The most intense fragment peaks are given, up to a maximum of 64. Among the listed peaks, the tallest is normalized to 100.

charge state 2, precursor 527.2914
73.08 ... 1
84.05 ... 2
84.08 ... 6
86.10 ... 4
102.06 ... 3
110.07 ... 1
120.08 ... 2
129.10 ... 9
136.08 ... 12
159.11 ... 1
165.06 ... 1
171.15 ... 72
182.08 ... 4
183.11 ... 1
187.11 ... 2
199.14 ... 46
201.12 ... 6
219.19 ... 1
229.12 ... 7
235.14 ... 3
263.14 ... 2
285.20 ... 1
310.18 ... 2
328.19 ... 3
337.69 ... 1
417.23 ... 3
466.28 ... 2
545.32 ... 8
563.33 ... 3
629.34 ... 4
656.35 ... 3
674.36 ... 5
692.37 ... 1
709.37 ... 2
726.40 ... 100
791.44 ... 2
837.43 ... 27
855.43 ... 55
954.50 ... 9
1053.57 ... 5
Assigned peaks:
182.08	y1
310.18	y2
466.28	y3
629.34	y4
726.40	y5
855.43	y6
954.50	y7
199.14	b2
328.19	b3
709.37	y5-NH3
837.43	y6-H2O
171.15	a2
1053.57	precursor
201.12	internal-VE-CO
229.12	internal-VE
285.20	internal-RK
417.23	internal-PYR
545.32	internal-PYRK
84.05	imm(E-H2O)
84.08	imm(K-NH3)
102.06	imm(E)
136.08	imm(Y)
Best hit: VVEPYRKY (confidence 99%)
Chemical formula: C50H76N12O13 | Calculated mass: 1052.5655 Da | Mass error: +2.6 ppm | Intensity explained: 90% | Bonds covered: 7 of 7 | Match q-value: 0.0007 | Protein match: Serine/threonine-protein kinase mTOR (MTOR, P42345) | Residues: 854-861 | Organism: Homo sapiens | Stretches of unproven order: none

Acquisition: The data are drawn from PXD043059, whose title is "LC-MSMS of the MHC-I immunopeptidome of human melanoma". Sample: Homo sapiens. Recorded for this sample: extract: MHC class I immunoprecipitated peptides. The experiment did not involve protease digestion of the sample. The data come from orbitrap.